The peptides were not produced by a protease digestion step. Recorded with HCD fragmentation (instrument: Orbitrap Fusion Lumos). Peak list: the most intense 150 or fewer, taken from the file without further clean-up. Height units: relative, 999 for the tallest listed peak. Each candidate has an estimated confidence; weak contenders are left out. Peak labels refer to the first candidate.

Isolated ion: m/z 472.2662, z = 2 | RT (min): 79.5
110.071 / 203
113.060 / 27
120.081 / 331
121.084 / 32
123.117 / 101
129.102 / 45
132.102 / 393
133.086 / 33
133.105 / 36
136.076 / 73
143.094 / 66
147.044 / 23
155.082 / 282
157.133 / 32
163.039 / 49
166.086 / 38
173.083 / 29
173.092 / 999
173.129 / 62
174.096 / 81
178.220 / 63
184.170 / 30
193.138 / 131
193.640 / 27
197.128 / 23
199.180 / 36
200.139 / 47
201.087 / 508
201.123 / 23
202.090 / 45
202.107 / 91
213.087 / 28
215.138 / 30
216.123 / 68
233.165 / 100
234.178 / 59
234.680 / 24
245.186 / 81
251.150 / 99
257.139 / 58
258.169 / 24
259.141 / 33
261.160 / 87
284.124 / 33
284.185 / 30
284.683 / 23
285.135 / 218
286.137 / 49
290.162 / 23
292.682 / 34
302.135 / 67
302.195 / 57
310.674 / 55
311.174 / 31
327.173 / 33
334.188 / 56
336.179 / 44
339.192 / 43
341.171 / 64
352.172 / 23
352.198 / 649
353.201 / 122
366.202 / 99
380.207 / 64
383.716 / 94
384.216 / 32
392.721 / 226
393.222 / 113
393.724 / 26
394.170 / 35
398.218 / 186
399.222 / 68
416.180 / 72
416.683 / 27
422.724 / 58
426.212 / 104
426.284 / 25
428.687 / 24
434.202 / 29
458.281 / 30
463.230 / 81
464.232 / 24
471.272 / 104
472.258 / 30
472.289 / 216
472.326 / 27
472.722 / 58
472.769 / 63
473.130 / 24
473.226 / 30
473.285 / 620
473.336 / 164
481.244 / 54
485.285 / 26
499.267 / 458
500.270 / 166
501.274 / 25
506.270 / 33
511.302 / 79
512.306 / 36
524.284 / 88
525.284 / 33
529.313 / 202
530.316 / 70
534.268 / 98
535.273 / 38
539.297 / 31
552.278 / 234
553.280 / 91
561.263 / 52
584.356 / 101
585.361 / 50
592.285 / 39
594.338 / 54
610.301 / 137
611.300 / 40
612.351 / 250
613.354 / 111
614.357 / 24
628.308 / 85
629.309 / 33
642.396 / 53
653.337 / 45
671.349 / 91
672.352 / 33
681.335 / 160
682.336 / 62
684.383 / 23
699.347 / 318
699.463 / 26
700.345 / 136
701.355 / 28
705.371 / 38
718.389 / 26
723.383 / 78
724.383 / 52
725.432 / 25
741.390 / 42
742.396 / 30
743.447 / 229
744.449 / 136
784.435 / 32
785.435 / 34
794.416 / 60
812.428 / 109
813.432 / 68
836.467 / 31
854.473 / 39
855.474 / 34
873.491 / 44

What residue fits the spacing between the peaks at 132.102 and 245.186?
A difference of 113.084 is observed; it matches leucine or isoleucine (L/I), residue mass 113.084.

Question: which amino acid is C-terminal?
L/I = leucine or isoleucine.

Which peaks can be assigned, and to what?
110.071 [Imm-H], 120.081 [Imm-F], 121.084 [Imm-F M+1], 132.102 [y1], 133.105 [y1 M+1], 173.092 [a2], 174.096 [a2 M+1], 197.128 [internal-TL-H2O], 201.087 [b2], 202.090 [b2 M+1], 215.138 [internal-TL], 233.165 [internal-FL-CO], 245.186 [y2], 251.150 [internal-LH], 257.139 [internal-HF-CO], 261.160 [internal-FL], 284.124 [b3-H2O], 285.135 [internal-HF], 286.137 [internal-HF M+1], 302.135 [b3], 334.188 [internal-TLH-H2O], 341.171 [b6-H2O(2+)], 352.198 [internal-TLH], 353.201 [internal-TLH M+1], 398.218 [internal-LHF], 399.222 [internal-LHF M+1], 481.244 [internal-ETLH], 499.267 [internal-TLHF], 500.270 [internal-TLHF M+1], 501.274 [internal-TLHF M+2], 511.302 [y4-H2O], 512.306 [y4-H2O M+1], 524.284 [a5], 525.284 [a5 M+1], 529.313 [y4], 530.316 [y4 M+1], 534.268 [b5-H2O], 535.273 [b5-H2O M+1], 552.278 [b5], 553.280 [b5 M+1], 642.396 [y5], 671.349 [a6], 672.352 [a6 M+1], 681.335 [b6-H2O], 682.336 [b6-H2O M+1], 699.347 [b6], 700.345 [b6 M+1], 701.355 [b6 M+2], 725.432 [y6-H2O], 743.447 [y6], 744.449 [y6 M+1], 784.435 [a7], 794.416 [b7-H2O], 812.428 [b7], 813.432 [b7 M+1], 854.473 [y7-H2O], 855.474 [y7-H2O M+1]

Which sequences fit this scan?
AETLHFLL, high

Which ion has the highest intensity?
The peak at m/z 173.092 is a2: the first 2 residues (AE), charge 1+, minus CO.